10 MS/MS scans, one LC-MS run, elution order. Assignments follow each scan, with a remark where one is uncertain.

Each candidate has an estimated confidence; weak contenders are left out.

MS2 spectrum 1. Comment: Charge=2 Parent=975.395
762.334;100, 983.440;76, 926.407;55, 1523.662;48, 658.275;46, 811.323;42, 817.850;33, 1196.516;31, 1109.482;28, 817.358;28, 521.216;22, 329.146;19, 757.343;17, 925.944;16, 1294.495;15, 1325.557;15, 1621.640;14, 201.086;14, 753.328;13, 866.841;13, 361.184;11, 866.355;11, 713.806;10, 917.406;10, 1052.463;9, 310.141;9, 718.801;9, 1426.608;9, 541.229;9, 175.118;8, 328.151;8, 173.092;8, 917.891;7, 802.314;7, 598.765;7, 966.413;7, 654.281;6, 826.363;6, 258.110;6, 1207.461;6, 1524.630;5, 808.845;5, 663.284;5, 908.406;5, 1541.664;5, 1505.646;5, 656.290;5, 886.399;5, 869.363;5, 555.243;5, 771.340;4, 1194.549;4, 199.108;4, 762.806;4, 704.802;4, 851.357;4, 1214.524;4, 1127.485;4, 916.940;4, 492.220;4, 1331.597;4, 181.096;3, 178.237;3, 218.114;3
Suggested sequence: AEQPTESGS(+79.97)PEVHC(+57.02)GER, 99%
Bond coverage: 10 of 16
Labelled peaks: 173.092 [a2], 175.118 [y1], 181.096 [int PT-18], 199.108 [int PT], 201.086 [b2], 258.110 [int EQ], 310.141 [int PTE-18], 328.151 [int PTE], 329.146 [b3], 361.184 [y3], 492.220 [y8^2], 521.216 [y4], 555.243 [y10-98^2], 598.765 [y11-98^2], 656.290 [b6], 658.275 [y5], 663.284 [y12-98^2], 713.806 [y13-98^2], 757.343 [y6], 762.334 [y14-98^2], 802.314 [y14-18^2], 811.323 [y14^2], 826.363 [y15-98^2], 866.355 [y15-18^2], 866.841 [y15-17^2], 869.363 [b9-98], 926.407 [precursor-98^2], 966.413 [b10-98], 983.440 [y8], 1052.463 [y9-98], 1109.482 [y10-98], 1196.516 [y11-98], 1207.461 [y10], 1294.495 [y11], 1325.557 [y12-98], 1331.597 [b13-98], 1426.608 [y13-98], 1523.662 [y14-98], 1621.640 [y14]

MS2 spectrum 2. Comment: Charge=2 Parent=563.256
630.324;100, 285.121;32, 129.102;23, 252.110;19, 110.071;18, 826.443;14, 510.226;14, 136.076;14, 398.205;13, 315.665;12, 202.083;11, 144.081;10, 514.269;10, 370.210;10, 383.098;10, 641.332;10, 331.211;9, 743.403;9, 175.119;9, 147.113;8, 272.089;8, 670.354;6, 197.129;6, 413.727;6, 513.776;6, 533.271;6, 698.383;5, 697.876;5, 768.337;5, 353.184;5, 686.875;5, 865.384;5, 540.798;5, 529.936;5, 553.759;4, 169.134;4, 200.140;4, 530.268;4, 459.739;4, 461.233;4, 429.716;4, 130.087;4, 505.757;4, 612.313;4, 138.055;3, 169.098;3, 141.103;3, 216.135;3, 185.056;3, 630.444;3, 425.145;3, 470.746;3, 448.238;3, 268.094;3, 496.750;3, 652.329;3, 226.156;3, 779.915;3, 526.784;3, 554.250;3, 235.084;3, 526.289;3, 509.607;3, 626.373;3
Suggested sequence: SNT(+79.97)LPSDVGR, 99%
Bond coverage: 6 of 9
Labelled peaks: 175.119 [y1], 185.056 [b2-17], 202.083 [b2], 285.121 [b3-98], 315.665 [y6^2], 331.211 [y3], 383.098 [b3], 398.205 [b4-98], 413.727 [y8-98^2], 470.746 [y9-98^2], 514.269 [precursor-98^2], 533.271 [y5], 554.250 [precursor-18^2], 612.313 [y6-18], 630.324 [y6], 743.403 [y7], 826.443 [y8-98]

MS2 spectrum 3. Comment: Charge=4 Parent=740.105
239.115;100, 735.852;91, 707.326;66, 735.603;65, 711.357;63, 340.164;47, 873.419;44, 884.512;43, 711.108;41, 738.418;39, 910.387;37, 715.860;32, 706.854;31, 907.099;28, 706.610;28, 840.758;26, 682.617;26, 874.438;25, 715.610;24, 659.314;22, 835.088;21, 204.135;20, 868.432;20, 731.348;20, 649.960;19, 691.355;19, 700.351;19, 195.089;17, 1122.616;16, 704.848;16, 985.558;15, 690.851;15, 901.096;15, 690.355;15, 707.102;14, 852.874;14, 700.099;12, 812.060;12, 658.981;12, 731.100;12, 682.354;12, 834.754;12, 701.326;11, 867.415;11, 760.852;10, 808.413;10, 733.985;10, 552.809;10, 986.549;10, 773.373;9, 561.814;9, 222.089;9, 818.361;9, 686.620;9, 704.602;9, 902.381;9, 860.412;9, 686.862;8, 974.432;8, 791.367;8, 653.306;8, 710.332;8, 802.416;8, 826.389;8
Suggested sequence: THTPS(+79.97)PTSPKSNS(+79.97)PQKHTPVLELEGK, 30%; else THTPSPTS(+79.97)PKSNS(+79.97)PQKHTPVLELEGK, 25%; else THTPS(+79.97)PTSPKS(+79.97)NSPQKHTPVLELEGK, 10%; else THTPSPTS(+79.97)PKS(+79.97)NSPQKHTPVLELEGK, 5%
Labelled peaks (top candidate): 204.135 [y2], 239.115 [b2], 340.164 [b3], 552.809 [y10-18^2], 561.814 [y10^2], 690.355 [y18^3], 715.610 [precursor-98^4], 715.860 [precursor-98^4 M+1], 735.603 [precursor-18^4], 735.852 [precursor-17^4], 738.418 [y13^2], 791.367 [b8-98], 873.419 [y23^3], 884.512 [y8], 907.099 [y24^3], 985.558 [y9], 1122.616 [y10]

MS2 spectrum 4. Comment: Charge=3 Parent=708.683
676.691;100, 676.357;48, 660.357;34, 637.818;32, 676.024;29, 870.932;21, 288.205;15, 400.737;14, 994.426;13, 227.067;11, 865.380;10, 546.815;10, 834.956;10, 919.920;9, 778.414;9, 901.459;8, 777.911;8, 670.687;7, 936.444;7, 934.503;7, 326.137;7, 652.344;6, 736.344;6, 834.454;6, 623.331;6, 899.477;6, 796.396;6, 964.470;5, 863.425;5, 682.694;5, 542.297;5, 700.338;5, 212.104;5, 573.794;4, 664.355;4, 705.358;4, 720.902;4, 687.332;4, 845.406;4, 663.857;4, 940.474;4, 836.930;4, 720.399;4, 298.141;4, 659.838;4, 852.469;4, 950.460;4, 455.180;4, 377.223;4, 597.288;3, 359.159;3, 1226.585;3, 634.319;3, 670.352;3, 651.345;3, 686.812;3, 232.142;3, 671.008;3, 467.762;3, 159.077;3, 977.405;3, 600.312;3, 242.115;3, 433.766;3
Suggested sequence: ASAELDIKDVS(+79.97)DERLSPAK, 65%; else ASAELDIKDVSDERLS(+79.97)PAK, 20%
Labelled peaks (top candidate): 159.077 [b2], 212.104 [b3-18], 359.159 [b4], 400.737 [y7^2], 542.297 [y10-98^2], 663.857 [y12-98^2], 664.355 [y12-98^2 M+1], 676.024 [precursor-98^3], 676.357 [precursor-98^3 M+1], 676.691 [precursor-98^3 M+2], 700.338 [b7], 720.399 [y13-98^2], 720.902 [y13-98^2 M+1], 777.911 [y14-98^2], 778.414 [y14-98^2 M+1], 834.454 [y15-98^2], 834.956 [y15-98^2 M+1], 934.503 [y17-98^2], 940.474 [b18-98^2], 1226.585 [b12-98]

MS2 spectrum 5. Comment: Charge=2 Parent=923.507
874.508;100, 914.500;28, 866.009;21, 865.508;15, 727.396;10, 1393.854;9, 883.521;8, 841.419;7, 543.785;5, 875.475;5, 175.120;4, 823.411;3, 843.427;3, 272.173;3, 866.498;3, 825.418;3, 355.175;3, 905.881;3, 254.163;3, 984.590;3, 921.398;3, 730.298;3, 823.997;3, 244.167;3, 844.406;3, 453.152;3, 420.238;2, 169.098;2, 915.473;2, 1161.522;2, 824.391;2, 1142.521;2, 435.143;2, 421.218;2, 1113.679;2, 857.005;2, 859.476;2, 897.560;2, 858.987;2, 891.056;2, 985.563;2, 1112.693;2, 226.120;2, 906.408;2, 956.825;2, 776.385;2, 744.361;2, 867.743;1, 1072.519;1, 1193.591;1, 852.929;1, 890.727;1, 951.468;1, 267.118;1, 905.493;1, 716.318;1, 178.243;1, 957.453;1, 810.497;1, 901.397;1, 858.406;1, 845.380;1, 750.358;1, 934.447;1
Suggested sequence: ERS(+79.97)PALKSPLQSVVVR, 90%
Bond coverage: 6 of 15
Labelled peaks: 169.098 [int PA], 175.120 [y1], 355.175 [b3-98], 435.143 [b3-18], 453.152 [b3], 716.318 [b6-18], 844.406 [b7-18], 858.987 [y15^2], 874.508 [precursor-98^2], 897.560 [y8], 914.500 [precursor-18^2], 984.590 [y9], 1112.693 [y10], 1393.854 [y13]

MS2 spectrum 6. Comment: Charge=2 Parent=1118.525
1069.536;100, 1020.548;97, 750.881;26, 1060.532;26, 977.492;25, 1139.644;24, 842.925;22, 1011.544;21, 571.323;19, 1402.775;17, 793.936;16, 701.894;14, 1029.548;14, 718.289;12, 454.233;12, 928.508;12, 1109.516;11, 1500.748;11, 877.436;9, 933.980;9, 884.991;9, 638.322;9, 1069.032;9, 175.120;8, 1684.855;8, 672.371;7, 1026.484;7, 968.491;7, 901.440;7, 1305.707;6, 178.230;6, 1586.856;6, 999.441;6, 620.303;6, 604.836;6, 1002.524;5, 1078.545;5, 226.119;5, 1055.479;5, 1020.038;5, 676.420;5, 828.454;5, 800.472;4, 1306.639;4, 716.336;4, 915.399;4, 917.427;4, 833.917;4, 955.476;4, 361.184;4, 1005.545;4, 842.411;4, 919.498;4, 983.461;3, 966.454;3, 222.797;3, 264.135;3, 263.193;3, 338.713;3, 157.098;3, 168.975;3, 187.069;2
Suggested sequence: SPSLS(+79.97)PSPPS(+79.97)PIEKTPLGER, 99%
Bond coverage: 10 of 19
Labelled peaks: 157.098 [a2], 175.120 [y1], 361.184 [y3], 454.233 [b5-98], 571.323 [y5], 604.836 [y11-98^2], 638.322 [b7-98], 672.371 [y6], 701.894 [y13-98^2], 718.289 [b7-18], 750.881 [y13^2], 793.936 [y15-98^2], 800.472 [y7], 833.917 [y15-18^2], 842.925 [y15^2], 877.436 [y16-98^2], 917.427 [y16-18^2], 933.980 [y17-98^2], 977.492 [y18-98^2], 1026.484 [y18^2], 1069.536 [precursor-98^2], 1109.516 [precursor-18^2], 1139.644 [y10], 1305.707 [y12-98], 1306.639 [y11], 1402.775 [y13-98], 1500.748 [y13], 1586.856 [y15-98], 1684.855 [y15]

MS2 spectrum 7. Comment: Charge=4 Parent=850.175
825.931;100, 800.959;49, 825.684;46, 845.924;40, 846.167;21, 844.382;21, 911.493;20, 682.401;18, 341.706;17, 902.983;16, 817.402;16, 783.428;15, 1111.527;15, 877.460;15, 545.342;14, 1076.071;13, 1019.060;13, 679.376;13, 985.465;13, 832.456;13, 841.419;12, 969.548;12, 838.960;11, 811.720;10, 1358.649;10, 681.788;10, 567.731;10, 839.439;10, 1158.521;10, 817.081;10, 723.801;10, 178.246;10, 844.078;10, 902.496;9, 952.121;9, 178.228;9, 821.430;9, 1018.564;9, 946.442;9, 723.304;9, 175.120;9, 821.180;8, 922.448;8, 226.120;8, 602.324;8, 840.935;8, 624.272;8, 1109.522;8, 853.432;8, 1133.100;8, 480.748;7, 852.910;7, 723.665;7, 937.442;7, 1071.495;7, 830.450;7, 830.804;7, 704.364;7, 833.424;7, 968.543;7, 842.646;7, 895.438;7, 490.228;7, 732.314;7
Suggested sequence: KRSDSSTY(+79.97)ELDTIQQHQAFLSSLHASVLR, 75%
Labelled peaks: 175.120 [y1], 341.706 [y6^2], 545.342 [y5], 567.731 [b9^2], 624.272 [b10^2], 679.376 [y18^3], 681.788 [b11^2], 682.401 [y6], 723.304 [b12-18^2], 723.665 [b18^3], 723.801 [b12-17^2], 732.314 [b12^2], 783.428 [y14^2], 825.684 [precursor-98^4], 825.931 [precursor-98^4 M+1], 838.960 [y15-17^2], 844.382 [b14-17^2], 845.924 [precursor-17^4], 846.167 [precursor-17^4 M+1], 902.496 [y16-18^2], 902.983 [y16-17^2], 911.493 [y16^2], 969.548 [y9], 1018.564 [y18^2], 1019.060 [y18^2 M+1], 1076.071 [y19^2], 1158.521 [b19^2], 1358.649 [b23^2]

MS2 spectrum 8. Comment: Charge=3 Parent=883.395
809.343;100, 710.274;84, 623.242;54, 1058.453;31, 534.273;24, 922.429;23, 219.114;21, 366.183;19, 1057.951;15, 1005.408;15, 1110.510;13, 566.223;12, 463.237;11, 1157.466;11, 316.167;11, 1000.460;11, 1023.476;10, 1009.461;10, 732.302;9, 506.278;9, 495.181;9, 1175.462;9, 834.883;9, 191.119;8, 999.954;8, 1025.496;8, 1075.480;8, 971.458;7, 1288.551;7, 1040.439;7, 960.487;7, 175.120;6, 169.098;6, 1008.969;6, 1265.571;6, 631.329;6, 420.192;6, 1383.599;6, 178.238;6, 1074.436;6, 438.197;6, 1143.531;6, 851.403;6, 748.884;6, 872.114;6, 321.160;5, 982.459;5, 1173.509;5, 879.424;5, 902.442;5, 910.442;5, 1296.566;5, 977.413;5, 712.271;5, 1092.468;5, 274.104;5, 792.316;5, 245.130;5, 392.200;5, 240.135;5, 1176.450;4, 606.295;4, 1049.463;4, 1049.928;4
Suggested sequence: AFFPAPPSSS(+79.97)PVSGESTIVSGAC(+57.02)C(+57.02)R, 85%; else AFFPAPPSS(+79.97)SPVSGESTIVSGAC(+57.02)C(+57.02)R, 5%
Bond coverage: 17 of 24
Labelled peaks (top candidate): 169.098 [int PA], 175.120 [y1], 191.119 [a2], 219.114 [b2], 245.130 [int FP], 274.104 [int SGE], 316.167 [int FPA], 366.183 [b3], 392.200 [int FFP], 463.237 [b4], 495.181 [y3], 506.278 [a5], 534.273 [b5], 566.223 [y4], 623.242 [y5], 631.329 [b6], 710.274 [y6], 792.316 [y7-17], 809.343 [y7], 902.442 [b9], 922.429 [y8], 971.458 [b10-98], 1008.969 [y20-98^2], 1023.476 [y9], 1057.951 [y20^2], 1058.453 [y20^2 M+1], 1110.510 [y10], 1265.571 [b12], 1296.566 [y12], 1383.599 [y13]

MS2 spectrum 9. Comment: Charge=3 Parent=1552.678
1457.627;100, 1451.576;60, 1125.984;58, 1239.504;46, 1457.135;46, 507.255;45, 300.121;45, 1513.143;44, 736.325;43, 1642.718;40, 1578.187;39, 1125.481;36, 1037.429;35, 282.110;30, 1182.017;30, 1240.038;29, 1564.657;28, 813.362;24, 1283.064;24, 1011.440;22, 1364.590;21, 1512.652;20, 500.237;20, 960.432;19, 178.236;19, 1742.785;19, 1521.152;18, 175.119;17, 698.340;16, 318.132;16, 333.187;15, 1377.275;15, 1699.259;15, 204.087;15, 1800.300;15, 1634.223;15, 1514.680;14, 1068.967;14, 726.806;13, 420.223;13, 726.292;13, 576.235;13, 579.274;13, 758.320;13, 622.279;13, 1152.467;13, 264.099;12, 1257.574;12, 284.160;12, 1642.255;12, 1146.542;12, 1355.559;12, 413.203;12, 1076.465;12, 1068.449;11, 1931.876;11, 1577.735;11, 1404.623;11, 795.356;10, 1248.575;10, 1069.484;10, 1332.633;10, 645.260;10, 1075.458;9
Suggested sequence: (+42.01)-SSTLS(+79.97)PTDFDSLEIQGQYSDINNRWDLPDSDWDNDSSSAR, 85%
Bond coverage: 20 of 39
Labelled peaks: 175.119 [y1], 300.121 [b3-18], 318.132 [b3], 333.187 [y3], 413.203 [b4-18], 420.223 [y4], 500.237 [b5-98], 507.255 [y5], 576.235 [int PTDFD], 622.279 [y6], 698.340 [b7-98], 726.292 [y13^2], 736.325 [y7], 813.362 [b8-98], 960.432 [b9-98], 1011.440 [y17^2], 1037.429 [y9], 1068.449 [y18^2], 1075.458 [b10-98], 1076.465 [b10-98 M+1], 1125.481 [y19^2], 1125.984 [y19^2 M+1], 1152.467 [y10], 1182.017 [y20^2], 1239.504 [y11], 1283.064 [y22^2], 1355.559 [b12-18], 1364.590 [y23^2], 1404.623 [b13-98], 1451.576 [y13], 1457.135 [y25^2], 1457.627 [y25^2 M+1], 1512.652 [y26-17^2], 1513.143 [y26-17^2 M+1], 1521.152 [y26^2], 1564.657 [y14], 1642.718 [b28-18^2]

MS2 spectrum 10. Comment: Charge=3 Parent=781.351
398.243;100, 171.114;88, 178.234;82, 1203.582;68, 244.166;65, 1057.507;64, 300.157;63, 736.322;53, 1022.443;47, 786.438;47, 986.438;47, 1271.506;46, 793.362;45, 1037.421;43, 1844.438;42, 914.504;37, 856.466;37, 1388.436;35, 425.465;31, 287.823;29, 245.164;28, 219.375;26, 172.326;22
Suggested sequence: AVEAEEELTVAYGY(+79.97)DHSPPGK, 80%; else AVEAEEELTVAYGYDHS(+79.97)PPGK, 5%
Labelled peaks (top candidate): 171.114 [b2], 300.157 [b3], 398.243 [y4], 736.322 [y13^2], 986.438 [y17^2], 1037.421 [y9], 1271.506 [y11]

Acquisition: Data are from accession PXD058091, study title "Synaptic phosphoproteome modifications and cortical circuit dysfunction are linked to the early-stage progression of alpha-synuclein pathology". Sampled organism(s): Mus musculus. The sample: strain: C57; material: sensorimotor cortex homogenate; treatment: alpha-synuclein preformed fibrils; time: 3 months post-injection; extract: phosphopeptide enrichment (PolyMAC). Digest: trypsin. Instrument: Orbitrap Fusion Lumos; fragmentation: HCD.